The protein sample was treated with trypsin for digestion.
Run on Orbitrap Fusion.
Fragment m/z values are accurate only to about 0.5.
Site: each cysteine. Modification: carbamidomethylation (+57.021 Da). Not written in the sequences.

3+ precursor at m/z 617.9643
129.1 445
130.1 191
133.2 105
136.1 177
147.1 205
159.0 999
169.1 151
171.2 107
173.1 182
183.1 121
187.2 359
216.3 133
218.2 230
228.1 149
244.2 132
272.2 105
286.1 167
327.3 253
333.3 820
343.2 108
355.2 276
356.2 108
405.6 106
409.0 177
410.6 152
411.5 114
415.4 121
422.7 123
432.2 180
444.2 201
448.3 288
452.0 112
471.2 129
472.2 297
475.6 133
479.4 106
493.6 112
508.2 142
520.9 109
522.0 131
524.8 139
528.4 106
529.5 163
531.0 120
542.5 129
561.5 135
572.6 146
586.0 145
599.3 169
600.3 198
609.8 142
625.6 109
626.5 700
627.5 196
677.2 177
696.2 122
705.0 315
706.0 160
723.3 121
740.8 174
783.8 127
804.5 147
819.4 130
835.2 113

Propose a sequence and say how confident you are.
EGWASSTYTKDPPVDAK
Assignment confidence: confident, 99%

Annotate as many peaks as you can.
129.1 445 y1-18
130.1 191 n/a
133.2 105 n/a
136.1 177 Imm-Y
147.1 205 y1
159.0 999 Imm-W
169.1 151 n/a
171.2 107 n/a
173.1 182 n/a
183.1 121 n/a
187.2 359 b2
216.3 133 n/a
218.2 230 y2
228.1 149 n/a
244.2 132 n/a
272.2 105 n/a
286.1 167 n/a
327.3 253 n/a
333.3 820 y3
343.2 108 n/a
355.2 276 n/a
356.2 108 n/a
405.6 106 n/a
409.0 177 n/a
410.6 152 n/a
411.5 114 n/a
415.4 121 n/a
422.7 123 n/a
432.2 180 y4
444.2 201 b4
448.3 288 n/a
452.0 112 n/a
471.2 129 n/a
472.2 297 n/a
475.6 133 n/a
479.4 106 n/a
493.6 112 n/a
508.2 142 n/a
520.9 109 n/a
522.0 131 n/a
524.8 139 n/a
528.4 106 n/a
529.5 163 y5
531.0 120 n/a
542.5 129 n/a
561.5 135 n/a
572.6 146 n/a
586.0 145 n/a
599.3 169 n/a
600.3 198 b6-18
609.8 142 n/a
625.6 109 n/a
626.5 700 y6
627.5 196 y6 13C
677.2 177 n/a
696.2 122 n/a
705.0 315 y13^2
706.0 160 n/a
723.3 121 n/a
740.8 174 y14^2
783.8 127 n/a
804.5 147 n/a
819.4 130 n/a
835.2 113 n/a

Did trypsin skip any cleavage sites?
1 (after K10).